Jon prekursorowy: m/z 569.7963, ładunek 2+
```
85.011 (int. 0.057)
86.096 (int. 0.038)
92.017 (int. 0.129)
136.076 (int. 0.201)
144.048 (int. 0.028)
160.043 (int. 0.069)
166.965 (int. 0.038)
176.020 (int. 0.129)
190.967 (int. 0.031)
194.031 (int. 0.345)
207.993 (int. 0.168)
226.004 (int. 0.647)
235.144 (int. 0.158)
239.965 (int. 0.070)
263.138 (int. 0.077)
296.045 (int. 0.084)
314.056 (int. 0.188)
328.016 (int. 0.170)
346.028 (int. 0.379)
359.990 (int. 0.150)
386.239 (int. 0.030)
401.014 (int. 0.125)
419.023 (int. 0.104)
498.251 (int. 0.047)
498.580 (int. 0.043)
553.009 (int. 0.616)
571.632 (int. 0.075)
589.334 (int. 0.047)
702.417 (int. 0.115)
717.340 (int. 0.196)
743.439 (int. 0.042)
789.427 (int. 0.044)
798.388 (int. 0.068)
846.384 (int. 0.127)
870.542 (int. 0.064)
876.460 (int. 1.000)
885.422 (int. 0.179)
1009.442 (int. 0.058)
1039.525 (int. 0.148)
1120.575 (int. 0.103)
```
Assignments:
86.096 Imm-L/I
136.076 Imm-Y
235.144 a2
263.138 b2
789.427 y7
876.460 y8
1039.525 y9
Interpretation: VYSNNMVALK
Confidence: 90%
Elemental formula: C50H83N13O15S; Monoisotopic mass: 1137.5852 Da; Error: -6.3 ppm; Backbone bonds with an ion: 3 of 9; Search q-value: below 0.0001; Neutral mass: 1137.578 Da

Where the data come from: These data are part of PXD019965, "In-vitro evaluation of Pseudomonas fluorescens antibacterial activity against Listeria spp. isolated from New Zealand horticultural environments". The material is from Pseudomonas fluorescens. Sample conditions: material: cells; medium: BHI broth; time: 24 h growth; extract: whole-cell lysate, tryptic digest. Protein cleavage by trypsin. The measurements were made on TripleTOF 6600.